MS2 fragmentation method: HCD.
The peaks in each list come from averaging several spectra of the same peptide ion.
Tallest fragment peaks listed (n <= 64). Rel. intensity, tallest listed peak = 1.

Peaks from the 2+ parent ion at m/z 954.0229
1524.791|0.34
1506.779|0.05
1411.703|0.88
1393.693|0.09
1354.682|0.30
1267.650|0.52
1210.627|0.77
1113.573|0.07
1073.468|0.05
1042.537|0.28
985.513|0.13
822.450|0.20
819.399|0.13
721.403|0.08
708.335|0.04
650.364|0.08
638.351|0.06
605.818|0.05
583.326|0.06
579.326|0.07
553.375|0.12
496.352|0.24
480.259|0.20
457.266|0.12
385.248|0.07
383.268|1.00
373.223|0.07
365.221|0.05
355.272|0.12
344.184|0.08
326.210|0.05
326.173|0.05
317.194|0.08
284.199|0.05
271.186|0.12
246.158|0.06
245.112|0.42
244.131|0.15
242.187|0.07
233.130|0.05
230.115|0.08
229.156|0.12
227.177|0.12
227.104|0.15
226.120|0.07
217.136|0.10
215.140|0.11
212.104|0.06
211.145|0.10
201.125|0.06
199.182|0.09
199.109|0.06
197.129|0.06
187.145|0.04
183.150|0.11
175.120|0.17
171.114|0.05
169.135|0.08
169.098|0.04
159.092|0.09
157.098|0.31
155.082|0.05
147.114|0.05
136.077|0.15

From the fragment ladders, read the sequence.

Given a precursor m/z of 954.0229 and a charge of 2+, the neutral mass equals 1906.031 Da.

The y-ion series, read from the C-terminus, with a start of 19.018 (water plus a proton):
y1 175.120: +156.102 = R
y2 246.158: +71.038 = A
y3 317.194: +71.036 = A
y4 480.259: +163.065 = Y
y5 579.326: +99.067 = V
y6 650.364: +71.038 = A
y7 721.403: +71.039 = A
y8 822.450: +101.047 = T
y9 985.513: +163.063 = Y
y10 1042.537: +57.024 = G
y11 1113.573: +71.036 = A
y12 1210.627: +97.054 = P
y13 1267.650: +57.023 = G
y14 1354.682: +87.032 = S
y15 1411.703: +57.021 = G
y16 1524.791: +113.088 = L/I
Spacing between the final y ion and MH+: 382.25 = a gap, not read here

Take a proton (1.007) as the start and read the b series from the N-terminus:
b 157.098: +156.091 = a gap that may be R, or G + V (this step gives no order)
b 383.268: +226.170 = tentatively L/I + L/I
b 496.352: +113.084 = L/I
b 553.375: +57.023 = G

Together the steps give [156.091][226.170]LGSGPAGYTAAVYAAR, with each open stretch written as its mass. L = Leu or Ile.

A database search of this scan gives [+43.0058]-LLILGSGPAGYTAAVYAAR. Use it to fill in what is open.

156.091: [+43.0058]-L, 156.090 by calculation
226.170: LI, 226.168 by calculation
The whole peptide comes to 1906.031 Da, against 1906.031 measured.

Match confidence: very high
Peak assignments:
ion	m/z
y1	175.120
y2	246.158
y3	317.194
y4	480.259
y5	579.326
y6	650.364
y7	721.403
y8	822.450
y9	985.513
y10	1042.537
y11	1113.573
y12	1210.627
y12++	605.818
y13	1267.650
y14	1354.682
y15	1411.703
y16	1524.791
b1	157.098
b3	383.268
b4	496.352
b5	553.375
y15-H2O	1393.693
y16-H2O	1506.779
a2	242.187
a3	355.272
GP internal	155.082
PA internal	169.098
LG internal	171.114
LI-CO internal	199.182
GPA internal	226.120
LI internal	227.177
TAA internal	244.131
ILG internal	284.199
immonium Y	136.077